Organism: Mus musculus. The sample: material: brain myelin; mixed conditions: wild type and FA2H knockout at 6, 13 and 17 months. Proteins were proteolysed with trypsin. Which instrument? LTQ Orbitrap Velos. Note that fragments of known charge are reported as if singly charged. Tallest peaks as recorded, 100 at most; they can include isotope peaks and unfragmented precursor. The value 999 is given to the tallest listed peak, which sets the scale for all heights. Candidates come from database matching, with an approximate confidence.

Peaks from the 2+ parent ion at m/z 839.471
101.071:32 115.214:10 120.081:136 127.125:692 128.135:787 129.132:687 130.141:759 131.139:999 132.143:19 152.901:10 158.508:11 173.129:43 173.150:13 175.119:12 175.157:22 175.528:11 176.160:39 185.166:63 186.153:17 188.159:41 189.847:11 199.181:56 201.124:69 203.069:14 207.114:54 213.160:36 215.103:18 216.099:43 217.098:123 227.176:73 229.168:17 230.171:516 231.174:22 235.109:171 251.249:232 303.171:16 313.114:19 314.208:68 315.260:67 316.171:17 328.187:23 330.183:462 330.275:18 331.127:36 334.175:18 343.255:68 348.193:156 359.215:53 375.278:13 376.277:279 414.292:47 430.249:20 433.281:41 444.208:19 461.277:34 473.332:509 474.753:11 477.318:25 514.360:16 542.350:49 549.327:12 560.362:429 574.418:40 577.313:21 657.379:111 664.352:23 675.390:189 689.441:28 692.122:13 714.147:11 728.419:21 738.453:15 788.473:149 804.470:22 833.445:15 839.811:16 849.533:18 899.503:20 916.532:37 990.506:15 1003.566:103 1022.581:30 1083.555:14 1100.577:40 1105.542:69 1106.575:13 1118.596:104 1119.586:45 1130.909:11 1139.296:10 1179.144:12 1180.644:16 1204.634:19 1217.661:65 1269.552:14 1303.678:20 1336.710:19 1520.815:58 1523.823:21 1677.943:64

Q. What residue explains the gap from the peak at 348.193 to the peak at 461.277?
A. Peak-to-peak difference 113.084; matches leucine or isoleucine (L/I), residue mass 113.084.

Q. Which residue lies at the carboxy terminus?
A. Residue: lysine (K).

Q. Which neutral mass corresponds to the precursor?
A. 1676.927 Da, from (m/z − 1.00728) × 2.

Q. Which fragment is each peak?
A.
ion	m/z
imm(Q)	101.071
imm(F)	120.081
tag reporter	127.125
tag reporter	128.135
tag reporter	129.132
tag reporter	130.141
tag reporter	131.139
tag reporter M+1	132.143
int(SL-CO)	173.129
int(LV-CO)	185.166
int(LL-CO)	199.181
int(SL)	201.124
int(DS)	203.069
a2	207.114
int(LV)	213.160
int(VD)	215.103
int(SQ)	216.099
b2-H2O	217.098
int(LL)	227.176
whole tag	230.171
whole tag M+1	231.174
b2	235.109
int(DSQ-H2O)	313.114
int(SLL)	314.208
int(LVD)	328.187
b3-H2O	330.183
int(DSQ)	331.127
b3	348.193
y1	376.277
a4	433.281
int(DSQL)	444.208
b4	461.277
y2	473.332
y3-H2O	542.350
y3	560.362
y4-H2O	657.379
y4	675.390
y5	788.473
y6-NH3	899.503
y6	916.532
y7	1003.566
y8	1118.596
y9	1217.661

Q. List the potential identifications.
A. FSLLVDSQLDSPK(+229.16)
Probability correct: 99%

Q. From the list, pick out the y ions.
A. y1, y2, y3, y4, y5, y6, y7, y8 and y9.

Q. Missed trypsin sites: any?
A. Missed sites: 0.

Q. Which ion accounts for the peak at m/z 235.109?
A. mz=235.109; ion=b2; description=the first 2 residues (FS), charge 1+

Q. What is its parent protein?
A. Contactin-associated protein 1 (Cntnap1, O54991), residues 1170 to 1182.